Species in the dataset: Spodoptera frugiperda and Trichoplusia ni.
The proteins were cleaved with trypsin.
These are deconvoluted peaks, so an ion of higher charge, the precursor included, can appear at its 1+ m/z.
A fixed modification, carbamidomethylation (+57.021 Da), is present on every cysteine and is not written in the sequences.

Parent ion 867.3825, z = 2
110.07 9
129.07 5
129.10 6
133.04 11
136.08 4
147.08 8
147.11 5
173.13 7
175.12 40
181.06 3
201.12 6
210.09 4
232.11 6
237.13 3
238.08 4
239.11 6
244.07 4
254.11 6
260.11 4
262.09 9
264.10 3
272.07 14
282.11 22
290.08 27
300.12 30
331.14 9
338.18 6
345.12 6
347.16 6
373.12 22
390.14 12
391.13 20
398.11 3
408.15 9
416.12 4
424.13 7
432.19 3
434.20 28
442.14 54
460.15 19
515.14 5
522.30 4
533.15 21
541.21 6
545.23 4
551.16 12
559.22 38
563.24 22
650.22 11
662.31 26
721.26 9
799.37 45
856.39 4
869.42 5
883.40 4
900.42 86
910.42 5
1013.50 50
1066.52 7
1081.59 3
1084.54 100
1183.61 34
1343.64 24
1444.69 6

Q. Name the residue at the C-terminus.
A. The residue is arginine (R).

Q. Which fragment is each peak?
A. 175.12 = y1, 347.16 = y3, 434.20 = y4, 563.24 = y5, 662.31 = y6, 799.37 = y7, 900.42 = y8, 1013.50 = y9, 1084.54 = y10, 1183.61 = y11, 1343.64 = y12, 1444.69 = y13, 290.08 = b2, 391.13 = b3, 551.16 = b4, 650.22 = b5, 721.26 = b6, 545.23 = y5-H2O, 1066.52 = y10-H2O, 272.07 = b2-H2O, 373.12 = b3-H2O, 533.15 = b4-H2O, 262.09 = a2, 232.11 = CV-CO internal, 237.13 = HV internal, 239.11 = TH internal, 260.11 = CV internal, 331.14 = CVA internal, 338.18 = THV internal, 110.07 = imm H, 133.04 = imm C(cam)

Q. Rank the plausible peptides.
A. [Formyl]-TCTCVAITHVESGDR, probability 90%

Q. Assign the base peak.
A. m/z 1084.54 is due to y10, that is, the last 10 residues (AITHVESGDR), charge 1+.